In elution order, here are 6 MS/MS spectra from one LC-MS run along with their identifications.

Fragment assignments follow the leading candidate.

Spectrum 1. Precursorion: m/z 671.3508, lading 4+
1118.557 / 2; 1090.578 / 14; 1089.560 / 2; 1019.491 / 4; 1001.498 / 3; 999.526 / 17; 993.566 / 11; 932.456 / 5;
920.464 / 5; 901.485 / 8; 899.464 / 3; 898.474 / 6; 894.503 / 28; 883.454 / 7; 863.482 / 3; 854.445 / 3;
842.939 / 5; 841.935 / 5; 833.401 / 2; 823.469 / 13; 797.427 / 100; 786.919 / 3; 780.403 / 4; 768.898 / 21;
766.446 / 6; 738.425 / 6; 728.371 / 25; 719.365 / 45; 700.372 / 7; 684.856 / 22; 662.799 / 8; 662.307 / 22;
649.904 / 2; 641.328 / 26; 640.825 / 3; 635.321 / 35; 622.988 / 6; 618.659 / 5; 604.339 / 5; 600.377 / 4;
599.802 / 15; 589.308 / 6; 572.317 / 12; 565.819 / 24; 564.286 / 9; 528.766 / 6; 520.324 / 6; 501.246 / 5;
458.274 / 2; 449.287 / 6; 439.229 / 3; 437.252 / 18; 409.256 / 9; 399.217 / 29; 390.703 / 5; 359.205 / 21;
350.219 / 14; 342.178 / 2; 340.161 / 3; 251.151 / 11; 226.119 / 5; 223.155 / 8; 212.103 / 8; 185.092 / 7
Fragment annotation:
797.427  y7
719.365  b16-H2O(2+)
635.321  b14(2+)
399.217  y7(2+)
728.371  b16(2+)
684.856  b15(2+)
768.898  b17-H2O(2+)
359.205  y3
437.252  b4
999.526  y9
599.802  b13(2+)
350.219  VLH internal
572.317  y5
251.151  LH internal
409.256  a4
564.286  b12(2+)
223.155  LH-CO internal
700.372  y6
883.454  b19-H2O(2+)
185.092  PS internal
528.766  b11(2+)
898.474  y8
226.119  PQ internal
841.935  b18(2+)
390.703  y7-NH3(2+)
780.403  y7-NH3
439.229  PQNV internal
340.161  PQN internal
458.274  y4
342.178  y3-NH3
Proposed sequence: SVLHPPGSGSHAAAVSVQTTPQNVPSR with an M+1 precursor
Confidence in the match: strong, 85%
Other candidates: none in contention
Mods: none
Elemental formula: C114H185N37O38
Intensity explained: 64%

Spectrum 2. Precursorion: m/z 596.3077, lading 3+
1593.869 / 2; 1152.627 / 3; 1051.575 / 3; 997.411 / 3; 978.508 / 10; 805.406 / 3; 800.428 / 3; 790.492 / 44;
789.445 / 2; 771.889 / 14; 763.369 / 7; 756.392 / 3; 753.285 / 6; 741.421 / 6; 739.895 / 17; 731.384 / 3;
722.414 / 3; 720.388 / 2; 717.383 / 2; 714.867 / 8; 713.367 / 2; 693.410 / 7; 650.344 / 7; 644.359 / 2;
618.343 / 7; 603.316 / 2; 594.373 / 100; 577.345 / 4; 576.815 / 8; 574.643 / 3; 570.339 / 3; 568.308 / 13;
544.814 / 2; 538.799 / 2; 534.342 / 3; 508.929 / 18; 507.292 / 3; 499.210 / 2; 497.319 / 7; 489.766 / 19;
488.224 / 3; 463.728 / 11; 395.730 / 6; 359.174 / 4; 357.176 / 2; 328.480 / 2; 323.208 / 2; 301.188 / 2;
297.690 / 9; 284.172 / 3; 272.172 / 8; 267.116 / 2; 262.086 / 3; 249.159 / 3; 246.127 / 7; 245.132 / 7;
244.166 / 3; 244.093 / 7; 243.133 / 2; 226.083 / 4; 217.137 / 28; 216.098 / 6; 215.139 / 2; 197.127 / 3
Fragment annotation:
594.373  y5
790.492  y7
217.137  a2
739.895  y13-CH4SO(2+)
771.889  y13(2+)
568.308  y10-NH3(2+)
297.690  y5(2+)
272.172  y2
576.815  y10(2+)
714.867  y12(2+)
763.369  y13-NH3(2+)
244.093  NE internal
497.319  y4
650.344  y11(2+)
245.132  b2
216.098  TN internal
226.083  NE-H2O internal
359.174  b3
577.345  y5-NH3
249.159  y4(2+)
1051.575  y9
997.411  b8
1152.627  y10
262.086  NM(+15.99) internal
197.127  PV internal
323.208  PPK internal
544.814  y10-CH4SO(2+)
Proposed sequence: LMNEFTNM(+15.99)PVPPKPR
Confidence in the match: very strong, 99%
Other candidates: none in contention
Mods: oxidation on M8
Elemental formula: C79H127N21O22S2
Intensity explained: 66%

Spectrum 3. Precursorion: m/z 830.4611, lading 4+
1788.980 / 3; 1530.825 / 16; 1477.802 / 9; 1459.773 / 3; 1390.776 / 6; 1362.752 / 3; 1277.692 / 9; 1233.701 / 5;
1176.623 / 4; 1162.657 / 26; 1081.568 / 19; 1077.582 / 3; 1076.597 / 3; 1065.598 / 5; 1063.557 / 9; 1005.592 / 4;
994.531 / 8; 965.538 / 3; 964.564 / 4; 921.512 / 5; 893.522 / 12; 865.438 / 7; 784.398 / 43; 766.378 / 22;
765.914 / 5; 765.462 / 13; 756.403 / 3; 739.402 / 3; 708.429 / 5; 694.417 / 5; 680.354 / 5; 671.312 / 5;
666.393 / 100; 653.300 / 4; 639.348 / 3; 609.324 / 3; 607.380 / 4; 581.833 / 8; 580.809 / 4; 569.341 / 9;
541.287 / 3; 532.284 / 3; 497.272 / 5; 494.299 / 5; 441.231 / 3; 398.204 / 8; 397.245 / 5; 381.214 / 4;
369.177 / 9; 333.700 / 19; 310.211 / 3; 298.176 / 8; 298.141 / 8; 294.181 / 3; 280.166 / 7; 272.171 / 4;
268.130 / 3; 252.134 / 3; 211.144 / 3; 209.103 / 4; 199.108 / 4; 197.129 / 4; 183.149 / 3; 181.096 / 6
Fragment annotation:
666.393  y6
784.398  b7
1162.657  y11
766.378  b7-H2O
1081.568  b10
333.700  y6(2+)
1530.825  y15
765.462  y7
893.522  y8
1063.557  b10-H2O
569.341  y5
369.177  PAEA internal
1277.692  b12
1477.802  b14
398.204  PTAQ internal
298.176  PLS internal
581.833  y11(2+)
298.141  PAE internal
994.531  b9
280.166  PLS-H2O internal
181.096  PT-H2O internal
1390.776  b13
765.914  y15(2+)
1233.701  y12
494.299  PLSPV internal
497.272  PTAQV internal
397.245  LSPV internal
671.312  b6
921.512  y18(2+)
1065.598  y10
209.103  b2
653.300  b6-H2O
964.564  y9
272.171  y2
580.809  b11-H2O(2+)
197.129  PV internal
199.108  PT internal
607.380  PLSPVL internal
381.214  VPPS internal
1788.980  b17
639.348  b12(2+)
294.181  VPP internal
183.149  IP-CO internal
756.403  a7
532.284  b10-H2O(2+)
441.231  b8(2+)
541.287  b10(2+)
1362.752  y13
211.144  IP internal
310.211  PVL internal
739.402  b14(2+)
609.324  PTLPAE internal
Proposed sequence: HAPTYTIPLSPVLSPTLPAEAPTAQVPPSLPR
Confidence in the match: very strong, 99%
Other candidates: none in contention
Mods: none
Elemental formula: C153H244N38O44
Intensity explained: 91%

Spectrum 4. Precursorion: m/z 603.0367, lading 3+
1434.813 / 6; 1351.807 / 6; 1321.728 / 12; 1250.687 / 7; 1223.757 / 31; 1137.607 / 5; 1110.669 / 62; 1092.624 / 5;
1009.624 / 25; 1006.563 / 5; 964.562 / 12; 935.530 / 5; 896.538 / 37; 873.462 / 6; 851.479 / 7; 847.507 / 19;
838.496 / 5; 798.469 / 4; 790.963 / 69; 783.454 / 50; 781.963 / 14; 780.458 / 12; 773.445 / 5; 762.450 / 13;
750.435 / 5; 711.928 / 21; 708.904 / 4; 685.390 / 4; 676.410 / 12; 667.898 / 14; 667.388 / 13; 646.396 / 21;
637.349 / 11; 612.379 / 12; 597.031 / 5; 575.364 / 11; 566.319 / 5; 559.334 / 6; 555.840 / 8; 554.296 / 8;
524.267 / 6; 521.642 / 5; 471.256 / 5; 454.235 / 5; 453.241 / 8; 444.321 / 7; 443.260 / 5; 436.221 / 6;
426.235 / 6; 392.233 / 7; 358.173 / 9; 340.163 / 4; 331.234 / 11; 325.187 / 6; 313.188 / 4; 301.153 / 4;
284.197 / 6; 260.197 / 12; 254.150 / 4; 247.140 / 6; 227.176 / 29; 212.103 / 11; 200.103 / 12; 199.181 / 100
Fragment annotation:
199.181  a2
790.963  y15(2+)
1110.669  y10
783.454  y7
896.538  y8
1223.757  y11
227.176  b2
1009.624  y9
646.396  y6
711.928  y13(2+)
847.507  y16(2+)
667.898  y12-NH3(2+)
781.963  y15-H2O(2+)
762.450  y14(2+)
260.197  y2
200.103  AQ internal
612.379  y11(2+)
676.410  y12(2+)
780.458  b8-H2O
331.234  y3
575.364  y5
358.173  GTAQ internal
555.840  y10(2+)
444.321  y4
392.233  y7(2+)
284.197  b3
1351.807  y12
838.496  y16-H2O(2+)
597.031  p-H2O(3+)
798.469  b8
313.188  AQL internal
301.153  TAQ internal
Proposed sequence: LLGTAQLTLLHAMLALK
Confidence in the match: very strong, 99%
Other candidates: none in contention
Mods: none
Elemental formula: C83H147N21O21S
Intensity explained: 76%

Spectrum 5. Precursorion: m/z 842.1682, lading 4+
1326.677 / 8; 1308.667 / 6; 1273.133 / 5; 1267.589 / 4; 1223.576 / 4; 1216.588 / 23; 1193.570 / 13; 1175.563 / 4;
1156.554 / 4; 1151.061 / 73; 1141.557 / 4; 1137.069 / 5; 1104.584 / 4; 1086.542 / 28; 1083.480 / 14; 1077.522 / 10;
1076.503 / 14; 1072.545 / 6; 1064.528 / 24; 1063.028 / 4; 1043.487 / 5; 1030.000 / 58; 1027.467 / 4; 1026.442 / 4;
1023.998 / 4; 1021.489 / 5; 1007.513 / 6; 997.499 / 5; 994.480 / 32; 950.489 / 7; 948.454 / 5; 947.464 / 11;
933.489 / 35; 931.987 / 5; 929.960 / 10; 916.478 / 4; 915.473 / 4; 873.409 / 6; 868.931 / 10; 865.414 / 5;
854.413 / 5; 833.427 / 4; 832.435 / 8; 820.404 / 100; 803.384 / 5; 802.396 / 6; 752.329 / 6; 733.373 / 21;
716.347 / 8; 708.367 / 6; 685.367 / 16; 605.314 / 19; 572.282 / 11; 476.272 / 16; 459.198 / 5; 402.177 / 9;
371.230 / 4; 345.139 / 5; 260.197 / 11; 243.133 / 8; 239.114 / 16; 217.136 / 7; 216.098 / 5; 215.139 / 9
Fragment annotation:
820.404  y7
1151.061  b20(2+)
1030.000  b18(2+)
933.489  y8
994.480  b17(2+)
1086.542  b19(2+)
1064.528  y9
1216.588  b21(2+)
733.373  y6
605.314  y5
685.367  b6
476.272  y4
239.114  b2
1076.503  b9
1193.570  y10
947.464  b8
260.197  y2
572.282  b5
929.960  b16(2+)
215.139  LE-CO internal
402.177  b3
243.133  LE internal
832.435  b7
716.347  y6-NH3
873.409  b15(2+)
802.396  y7-H2O
1007.513  y18(2+)
1021.489  b18-NH3(2+)
803.384  y7-NH3
345.139  SQE internal
216.098  SQ internal
1273.133  b22(2+)
459.198  b4
371.230  y3-H2O
1223.576  b10
1063.028  y19-NH3(2+)
916.478  y8-H2O M+1
915.473  y8-H2O
1175.563  y10-H2O
Proposed sequence: THYGLLFDEFQGLSHLEALEMLSQESEIK with an M+1 precursor
Confidence in the match: strong, 90%
Other candidates: none in contention
Mods: none
Elemental formula: C151H230N36O49S
Intensity explained: 82%

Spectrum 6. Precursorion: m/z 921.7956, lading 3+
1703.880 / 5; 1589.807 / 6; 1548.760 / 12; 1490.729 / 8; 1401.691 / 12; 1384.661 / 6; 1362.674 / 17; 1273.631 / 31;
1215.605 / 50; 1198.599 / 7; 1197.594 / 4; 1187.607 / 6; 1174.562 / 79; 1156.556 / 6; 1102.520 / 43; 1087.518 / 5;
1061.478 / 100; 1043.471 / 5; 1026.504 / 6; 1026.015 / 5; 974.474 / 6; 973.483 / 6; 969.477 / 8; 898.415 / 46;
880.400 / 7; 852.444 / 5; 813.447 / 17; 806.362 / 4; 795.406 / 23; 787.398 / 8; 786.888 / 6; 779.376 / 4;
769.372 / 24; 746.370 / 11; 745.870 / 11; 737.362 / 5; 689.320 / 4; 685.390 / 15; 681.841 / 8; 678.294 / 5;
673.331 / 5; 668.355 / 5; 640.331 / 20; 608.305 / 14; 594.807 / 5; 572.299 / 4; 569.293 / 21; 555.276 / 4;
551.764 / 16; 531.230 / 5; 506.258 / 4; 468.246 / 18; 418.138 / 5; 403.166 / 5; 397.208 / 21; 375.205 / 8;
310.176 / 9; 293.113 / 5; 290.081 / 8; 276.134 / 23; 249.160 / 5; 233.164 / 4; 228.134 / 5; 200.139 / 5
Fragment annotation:
1061.478  y9
1174.562  y10
1215.605  b10
898.415  y8
1102.520  b9
1273.631  y11
769.372  y7
276.134  FQ internal
795.406  b13(2+)
569.293  y5
397.208  y3
640.331  y6
468.246  y4
1362.674  b11
813.447  b7
551.764  b9(2+)
685.390  b6
608.305  b10(2+)
1548.760  y13
1401.691  y12
746.370  b12(2+) M+1
745.870  b12(2+)
310.176  y2
1490.729  b12
681.841  b11(2+)
375.205  FQV internal
290.081  C(+57.02)E internal
880.400  y8-H2O
1187.607  a10
786.888  b13-NH3(2+)
1589.807  b13
1156.556  y10-H2O
1384.661  y12-NH3
973.483  b8
673.331  b11-NH3(2+)
1043.471  y9-H2O
228.134  NI internal
418.138  QC(+57.02)E internal
403.166  C(+57.02)EI internal
293.113  YE internal
737.362  b12-NH3(2+)
200.139  NI-CO internal
555.276  b5-NH3
572.299  b5
1197.594  b10-H2O
Proposed sequence: KLTDNIQC(+57.02)EIFQVLYEEATASYK
Confidence in the match: very strong, 99%
Other candidates: none in contention
Mods: carbamidomethylation on C8
Elemental formula: C123H191N29O41S
Intensity explained: 88%

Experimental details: The sample was taken from Homo sapiens. Conditions of this sample: run type: fraction series; material: cell lysate tryptic digest; method: 2D SCX-RP UHPLC-MS/MS, short gradients; fraction: SCX 500 mM salt step. The digestion used trypsin. The technique used to fragment the peptides was HCD.